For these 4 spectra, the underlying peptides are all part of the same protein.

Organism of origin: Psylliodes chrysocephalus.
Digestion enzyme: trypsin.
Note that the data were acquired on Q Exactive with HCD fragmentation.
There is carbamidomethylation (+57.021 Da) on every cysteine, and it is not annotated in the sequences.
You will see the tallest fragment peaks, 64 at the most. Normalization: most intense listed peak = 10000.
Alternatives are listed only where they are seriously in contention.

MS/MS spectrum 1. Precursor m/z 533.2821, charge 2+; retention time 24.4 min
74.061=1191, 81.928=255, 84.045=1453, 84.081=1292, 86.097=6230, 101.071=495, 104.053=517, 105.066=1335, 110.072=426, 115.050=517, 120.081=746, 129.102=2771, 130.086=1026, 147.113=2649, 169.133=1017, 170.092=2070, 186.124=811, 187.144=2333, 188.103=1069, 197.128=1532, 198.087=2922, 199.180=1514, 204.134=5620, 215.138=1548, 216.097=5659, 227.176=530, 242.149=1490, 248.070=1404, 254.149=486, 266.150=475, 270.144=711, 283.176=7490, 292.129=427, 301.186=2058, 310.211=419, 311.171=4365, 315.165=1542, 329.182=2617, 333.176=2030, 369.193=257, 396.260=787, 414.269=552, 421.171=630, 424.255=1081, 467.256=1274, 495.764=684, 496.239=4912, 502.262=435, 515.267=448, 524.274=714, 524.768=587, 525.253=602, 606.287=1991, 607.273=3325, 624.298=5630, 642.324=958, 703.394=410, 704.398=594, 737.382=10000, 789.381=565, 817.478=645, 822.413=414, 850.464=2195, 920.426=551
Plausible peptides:
#1 GGTLIQYEGK	0.99
Fragment annotation:
* 147.113 = y1
* 204.134 = y2
* 333.176 = y3
* 496.239 = y4
* 624.298 = y5
* 737.382 = y6
* 369.193 = y6 2+
* 850.464 = y7
* 115.050 = b2
* 216.097 = b3
* 329.182 = b4
* 129.102 = y1-H2O
* 130.086 = y1-NH3
* 186.124 = y2-H2O
* 315.165 = y3-H2O
* 606.287 = y5-H2O
* 607.273 = y5-NH3
* 467.256 = y8-H2O 2+
* 495.764 = y9-H2O 2+
* 198.087 = b3-H2O
* 311.171 = b4-H2O
* 424.255 = b5-H2O
* 188.103 = a3
* 301.186 = a4
* 524.274 = precursor-H2O 2+
* 524.768 = precursor-NH3 2+
* 187.144 = TL-CO internal
* 197.128 = TL-H2O internal
* 199.180 = LI-CO internal
* 215.138 = TL internal
* 227.176 = LI internal
* 242.149 = IQ internal
* 292.129 = QY internal
* 421.171 = QYE internal
* 74.061 = imm. T
* 84.045 = imm. E-H2O
* 84.081 = imm. K-NH3
* 86.097 = imm. L/I
* 101.071 = imm. Q

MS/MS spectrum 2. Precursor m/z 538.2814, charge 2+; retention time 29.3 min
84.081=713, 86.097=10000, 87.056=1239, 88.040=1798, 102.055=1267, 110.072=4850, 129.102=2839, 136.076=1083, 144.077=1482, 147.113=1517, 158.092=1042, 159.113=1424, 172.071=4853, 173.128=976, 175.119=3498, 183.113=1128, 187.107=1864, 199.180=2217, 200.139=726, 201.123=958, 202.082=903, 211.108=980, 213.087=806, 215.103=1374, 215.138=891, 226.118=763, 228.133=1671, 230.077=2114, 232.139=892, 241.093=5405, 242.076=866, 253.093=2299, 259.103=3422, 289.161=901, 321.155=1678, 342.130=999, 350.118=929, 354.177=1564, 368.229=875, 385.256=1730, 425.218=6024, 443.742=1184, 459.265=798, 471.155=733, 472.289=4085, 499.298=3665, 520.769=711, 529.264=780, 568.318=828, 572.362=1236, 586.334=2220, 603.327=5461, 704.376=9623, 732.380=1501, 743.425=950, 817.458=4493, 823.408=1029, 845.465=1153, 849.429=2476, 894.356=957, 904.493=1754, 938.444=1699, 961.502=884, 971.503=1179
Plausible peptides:
#1 NGSLTMSPLR	0.99
Fragment annotation:
* 175.119 = y1
* 385.256 = y3
* 472.289 = y4
* 603.327 = y5
* 704.376 = y6
* 817.458 = y7
* 904.493 = y8
* 961.502 = y9
* 172.071 = b2
* 259.103 = b3
* 158.092 = y1-NH3
* 368.229 = y3-NH3
* 443.742 = y8-H2O 2+
* 241.093 = b3-H2O
* 242.076 = b3-NH3
* 354.177 = b4-H2O
* 87.056 = a1
* 144.077 = a2
* 173.128 = SL-CO internal
* 183.113 = SL-H2O internal
* 201.123 = SL internal
* 215.138 = LT internal
* 86.097 = imm. L/I

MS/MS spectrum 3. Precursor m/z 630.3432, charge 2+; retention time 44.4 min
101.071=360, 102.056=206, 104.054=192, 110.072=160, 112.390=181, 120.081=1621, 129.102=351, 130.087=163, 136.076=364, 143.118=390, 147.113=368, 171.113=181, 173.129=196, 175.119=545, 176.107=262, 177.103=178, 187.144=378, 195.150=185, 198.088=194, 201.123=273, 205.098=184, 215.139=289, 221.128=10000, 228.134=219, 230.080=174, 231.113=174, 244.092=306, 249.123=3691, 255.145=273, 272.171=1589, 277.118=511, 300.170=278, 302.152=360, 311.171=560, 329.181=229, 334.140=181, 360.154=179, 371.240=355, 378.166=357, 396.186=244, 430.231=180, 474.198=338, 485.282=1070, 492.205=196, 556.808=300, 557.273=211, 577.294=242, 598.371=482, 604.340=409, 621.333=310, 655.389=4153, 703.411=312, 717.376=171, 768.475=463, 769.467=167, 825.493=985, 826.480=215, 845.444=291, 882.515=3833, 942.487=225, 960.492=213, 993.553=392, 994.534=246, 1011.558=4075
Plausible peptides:
#1 TFEGGIGINVPR	0.99
Fragment annotation:
* 175.119 = y1
* 272.171 = y2
* 371.240 = y3
* 485.282 = y4
* 598.371 = y5
* 655.389 = y6
* 768.475 = y7
* 825.493 = y8
* 882.515 = y9
* 1011.558 = y10
* 249.123 = b2
* 378.166 = b3
* 492.205 = b5
* 255.145 = y2-NH3
* 993.553 = y10-H2O
* 994.534 = y10-NH3
* 231.113 = b2-H2O
* 360.154 = b3-H2O
* 474.198 = b5-H2O
* 221.128 = a2
* 621.333 = precursor-H2O 2+
* 143.118 = GI-CO internal
* 171.113 = GI internal
* 228.134 = IN internal
* 244.092 = EGG internal
* 277.118 = FE internal
* 311.171 = NVP internal
* 334.140 = FEG internal
* 102.056 = imm. E
* 120.081 = imm. F

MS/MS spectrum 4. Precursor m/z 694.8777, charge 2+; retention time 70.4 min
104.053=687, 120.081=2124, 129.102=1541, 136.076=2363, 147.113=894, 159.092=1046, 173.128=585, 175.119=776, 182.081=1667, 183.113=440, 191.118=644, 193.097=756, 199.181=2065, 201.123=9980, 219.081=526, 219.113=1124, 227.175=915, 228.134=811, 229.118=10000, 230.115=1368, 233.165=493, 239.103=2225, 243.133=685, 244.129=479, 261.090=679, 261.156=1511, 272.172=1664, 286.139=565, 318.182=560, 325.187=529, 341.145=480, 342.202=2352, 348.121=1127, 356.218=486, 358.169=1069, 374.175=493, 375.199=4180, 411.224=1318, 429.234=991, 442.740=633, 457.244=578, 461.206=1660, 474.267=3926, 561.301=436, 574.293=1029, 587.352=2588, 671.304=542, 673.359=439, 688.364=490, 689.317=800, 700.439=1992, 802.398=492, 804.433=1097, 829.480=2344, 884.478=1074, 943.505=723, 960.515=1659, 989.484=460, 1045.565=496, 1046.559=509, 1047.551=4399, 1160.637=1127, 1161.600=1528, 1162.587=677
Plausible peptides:
#1 DLLSMEIIVNNK	0.99
Fragment annotation:
* 147.113 = y1
* 261.156 = y2
* 375.199 = y3
* 474.267 = y4
* 587.352 = y5
* 700.439 = y6
* 829.480 = y7
* 960.515 = y8
* 1047.551 = y9
* 1160.637 = y10
* 229.118 = b2
* 342.202 = b3
* 429.234 = b4
* 689.317 = b6
* 802.398 = b7
* 129.102 = y1-H2O
* 244.129 = y2-NH3
* 358.169 = y3-NH3
* 457.244 = y4-NH3
* 411.224 = b4-H2O
* 671.304 = b6-H2O
* 201.123 = a2
* 199.181 = LL-CO internal
* 219.081 = SM internal
* 227.175 = LL internal
* 243.133 = EI internal
* 261.090 = ME internal
* 348.121 = SME internal
* 356.218 = EII internal
* 374.175 = MEI internal
* 461.206 = LSME internal
* 104.053 = imm. M

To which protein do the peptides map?
UTP--glucose-1-phosphate uridylyltransferase (PSYICH_LOCUS2641, A0A9P0CL36).

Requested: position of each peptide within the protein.
GGTLIQYEGK (297-306), DLLSMEIIVNNK (351-362), TFEGGIGINVPR (383-394), NGSLTMSPLR (418-427).

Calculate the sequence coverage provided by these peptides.
44 of 514 residues covered (9%).